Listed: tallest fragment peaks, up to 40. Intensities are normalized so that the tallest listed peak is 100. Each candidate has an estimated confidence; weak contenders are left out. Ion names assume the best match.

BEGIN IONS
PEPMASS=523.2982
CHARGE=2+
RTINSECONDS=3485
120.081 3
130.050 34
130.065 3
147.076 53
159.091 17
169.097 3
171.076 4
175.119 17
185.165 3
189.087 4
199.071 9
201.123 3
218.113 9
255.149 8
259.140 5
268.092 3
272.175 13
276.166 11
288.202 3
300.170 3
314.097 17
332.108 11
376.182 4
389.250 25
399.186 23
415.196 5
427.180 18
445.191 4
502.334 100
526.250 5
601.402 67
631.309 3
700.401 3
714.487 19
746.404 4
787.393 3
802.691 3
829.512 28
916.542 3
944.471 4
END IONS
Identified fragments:
175.119,y1
276.166,y2
389.250,y3
502.334,y4
601.402,y5
714.487,y6
829.512,y7
916.542,y8
332.108,b3
445.191,b4
259.140,y2-NH3
199.071,b2-H2O
314.097,b3-H2O
427.180,b4-H2O
526.250,b5-H2O
189.087,a2
Sequence: ESDLVLLTR - 99%
Modifications: none | Chemical formula: C45H80N12O16 | Precursor error: +0.3 ppm | Matched intensity: 62% | Cleavages seen: 8 of 8 | Protein: Glutamine--fructose-6-phosphate aminotransferase [isomerizing] (glmS, A0A2K8UG33) | Position in protein: 386-394

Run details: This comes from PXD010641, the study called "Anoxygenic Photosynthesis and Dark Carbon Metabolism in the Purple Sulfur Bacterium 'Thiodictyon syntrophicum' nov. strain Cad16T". In terms of species, the sample is from Candidatus Thiodictyon syntrophicum str. Cad16. The sample: strain: Cad16T; genome: GCA_002813775.1; material: cells from in situ dialysis bag culture; medium: autotrophic Pfennig's medium II; setting: Lake Cadagno chemocline, in situ. Peptides were generated by digestion with trypsin. Tandem mass spectra were obtained on Q Exactive by means of HCD fragmentation.